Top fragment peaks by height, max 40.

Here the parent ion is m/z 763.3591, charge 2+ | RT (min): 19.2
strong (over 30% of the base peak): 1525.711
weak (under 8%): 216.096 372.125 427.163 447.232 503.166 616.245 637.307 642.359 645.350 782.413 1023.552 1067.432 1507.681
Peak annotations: 645.35: y6, 782.41: y7 +H, 1023.55: y9 +IQ, 372.13: b3 +C[Pyro-carbamidomethyl]ID, 503.17: b4 +M, 616.25: b5 +I, 1067.43: b9, 447.23: y8-17^2, 1525.71: p
Candidates:
1. C[Pyro-carbamidomethyl]IDMIQHDAALQK	favoured, 70%

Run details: Derived from Akkermansia muciniphila ATCC BAA-835. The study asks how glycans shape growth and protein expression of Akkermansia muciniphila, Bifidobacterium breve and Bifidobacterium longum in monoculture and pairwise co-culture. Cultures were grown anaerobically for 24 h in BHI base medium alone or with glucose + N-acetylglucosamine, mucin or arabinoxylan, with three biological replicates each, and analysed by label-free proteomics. Sample details: strain: ATCC BAA-835; treatment: monoculture; medium: BHI base medium; material: cell pellet; time: 24 h. Proteolytic enzyme: trypsin. Data were collected on timsTOF Pro.